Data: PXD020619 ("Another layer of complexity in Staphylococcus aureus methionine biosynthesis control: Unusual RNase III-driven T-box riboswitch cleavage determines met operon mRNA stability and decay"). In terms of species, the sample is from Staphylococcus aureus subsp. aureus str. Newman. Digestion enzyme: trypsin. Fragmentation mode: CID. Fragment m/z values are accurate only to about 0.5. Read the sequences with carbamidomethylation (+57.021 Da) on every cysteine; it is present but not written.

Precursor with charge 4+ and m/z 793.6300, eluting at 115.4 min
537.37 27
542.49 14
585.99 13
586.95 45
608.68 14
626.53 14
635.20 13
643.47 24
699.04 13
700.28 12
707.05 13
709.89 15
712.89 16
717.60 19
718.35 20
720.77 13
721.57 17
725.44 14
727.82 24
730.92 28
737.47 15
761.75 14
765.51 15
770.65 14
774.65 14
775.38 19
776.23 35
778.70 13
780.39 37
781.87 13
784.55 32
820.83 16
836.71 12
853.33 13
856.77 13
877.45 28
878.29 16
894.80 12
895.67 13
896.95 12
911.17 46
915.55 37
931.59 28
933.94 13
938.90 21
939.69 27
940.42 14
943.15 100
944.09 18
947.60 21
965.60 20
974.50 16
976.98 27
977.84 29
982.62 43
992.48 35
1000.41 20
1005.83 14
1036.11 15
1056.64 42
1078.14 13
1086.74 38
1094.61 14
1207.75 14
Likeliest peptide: CK[Label:13C(6)15N(2)]EAIDAGFTSVMIDASHSPFEENVATTK[Label:13C(6)15N(2)]
ID confidence: strong, 90%
Intensity explained: 23%
Cleavages seen: 9 of 28
Protein's organism: Staphylococcus aureus
Fragment annotation: y15^2 (820.83), y16^2 +I (877.45), y17^2 +M (943.15), y18^2 +V (992.48), y19^2 +S (1036.11), y20^2 +T (1086.74), b6 (725.44), b8 +AG (853.33), b9 +F (1000.41), b25^3 (915.55)